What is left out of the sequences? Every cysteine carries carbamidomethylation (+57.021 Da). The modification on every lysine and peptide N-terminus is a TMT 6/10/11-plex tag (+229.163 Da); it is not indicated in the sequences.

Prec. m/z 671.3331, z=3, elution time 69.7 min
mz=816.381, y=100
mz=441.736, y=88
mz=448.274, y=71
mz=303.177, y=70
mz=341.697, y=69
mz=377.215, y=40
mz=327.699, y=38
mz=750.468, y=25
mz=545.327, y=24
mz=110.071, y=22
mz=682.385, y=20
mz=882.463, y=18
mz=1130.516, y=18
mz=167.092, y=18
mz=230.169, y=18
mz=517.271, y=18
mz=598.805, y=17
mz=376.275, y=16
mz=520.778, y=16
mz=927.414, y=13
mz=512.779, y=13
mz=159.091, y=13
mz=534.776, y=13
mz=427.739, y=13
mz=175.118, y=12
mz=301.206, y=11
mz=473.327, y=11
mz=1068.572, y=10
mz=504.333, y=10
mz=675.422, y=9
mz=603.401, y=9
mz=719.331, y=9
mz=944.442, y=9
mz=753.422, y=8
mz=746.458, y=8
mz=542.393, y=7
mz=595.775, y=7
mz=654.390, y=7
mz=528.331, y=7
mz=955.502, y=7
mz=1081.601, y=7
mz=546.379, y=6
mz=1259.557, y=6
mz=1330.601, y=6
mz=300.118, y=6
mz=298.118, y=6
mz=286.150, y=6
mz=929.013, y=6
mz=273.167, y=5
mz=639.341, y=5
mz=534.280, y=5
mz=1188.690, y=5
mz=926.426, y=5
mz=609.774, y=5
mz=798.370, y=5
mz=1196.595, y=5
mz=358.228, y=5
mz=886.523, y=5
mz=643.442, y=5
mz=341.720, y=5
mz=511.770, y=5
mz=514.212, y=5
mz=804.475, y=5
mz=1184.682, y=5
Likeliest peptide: AFPHAEWQPSDVDQR 99%
Elemental formula: C87[13C]4H131N24[15N]O27; Theoretical neutral mass: 2010.9751 Da; Mass error: +1.2 ppm; Explained intensity: 70%; Backbone bonds with an ion: 12 of 14; Protein: Methyltransferase-like 26 (METTL26, A0ABI7WLE2); Organism: Felis catus; Neutral mass: 2010.977 Da; Residues the ladder does not order: S10-D11, V12-D13
Ions assigned: 110.071 -> Imm-H, 159.091 -> Imm-W, 175.118 -> y_1, 230.169 -> intact tag, 286.150 -> y_2-NH3, 300.118 -> int(PSD), 301.206 -> b_1, 303.177 -> y_2, 341.697 -> b_4(2+), 377.215 -> b_5(2+), 441.736 -> b_6(2+), 448.274 -> b_2, 514.212 -> int(PSDVD), 517.271 -> y_4, 534.776 -> b_7(2+), 545.327 -> b_3, 598.805 -> b_8(2+), 654.390 -> a_4, 682.385 -> b_4, 719.331 -> y_6, 753.422 -> b_5, 798.370 -> y_7-H2O, 816.381 -> y_7, 882.463 -> b_6, 926.426 -> y_8-H2O, 927.414 -> y_8-NH3, 944.442 -> y_8, 1130.516 -> y_9, 1196.595 -> b_8, 1259.557 -> y_10, 1330.601 -> y_11

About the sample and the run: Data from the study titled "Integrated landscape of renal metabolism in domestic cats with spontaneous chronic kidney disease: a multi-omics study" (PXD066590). This sample is of Felis catus origin. Enzyme: trypsin. Which instrument? Orbitrap Fusion Lumos.